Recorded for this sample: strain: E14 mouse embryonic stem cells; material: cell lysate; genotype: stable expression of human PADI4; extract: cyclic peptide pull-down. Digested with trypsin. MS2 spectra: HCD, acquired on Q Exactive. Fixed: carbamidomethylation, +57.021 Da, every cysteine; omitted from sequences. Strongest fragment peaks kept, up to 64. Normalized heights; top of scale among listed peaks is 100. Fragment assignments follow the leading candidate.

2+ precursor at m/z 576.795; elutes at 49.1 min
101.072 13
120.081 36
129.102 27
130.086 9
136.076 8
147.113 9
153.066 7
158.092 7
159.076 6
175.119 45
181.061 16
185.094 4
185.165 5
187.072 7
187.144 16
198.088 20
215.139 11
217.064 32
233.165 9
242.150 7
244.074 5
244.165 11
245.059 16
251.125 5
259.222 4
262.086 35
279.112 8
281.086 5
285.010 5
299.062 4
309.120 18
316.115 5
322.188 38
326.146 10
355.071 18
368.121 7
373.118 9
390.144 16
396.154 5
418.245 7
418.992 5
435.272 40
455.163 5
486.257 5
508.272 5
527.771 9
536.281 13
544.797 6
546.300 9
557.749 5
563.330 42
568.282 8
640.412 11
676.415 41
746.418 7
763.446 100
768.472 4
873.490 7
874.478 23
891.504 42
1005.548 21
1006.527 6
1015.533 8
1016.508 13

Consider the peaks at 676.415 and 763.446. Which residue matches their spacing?
Peak-to-peak difference 87.031; matches serine (S), residue mass 87.032.

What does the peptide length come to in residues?
Residue count: 9.

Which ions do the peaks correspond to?
y1	175.119
y2	322.188
y3	435.272
y4	563.330
y5	676.415
y6	763.446
y7	891.504
y8	1005.548
b2	262.086
b3	390.144
y1-NH3	158.092
y3-NH3	418.245
y4-NH3	546.300
y6-NH3	746.418
y7-H2O	873.490
y7-NH3	874.478
b2-CH4SO	198.088
b2-H2O	244.074
b2-NH3	245.059
b3-CH4SO	326.146
b3-NH3	373.118
prec-CH4SO^2+	544.797
prec-NH3^2+	568.282
int. LQ	242.150
Imm-Q	101.072
Imm-F	120.081

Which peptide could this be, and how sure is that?
M[+15.9949]NQSLQLFR
P(correct): 99%

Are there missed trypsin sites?
There are none.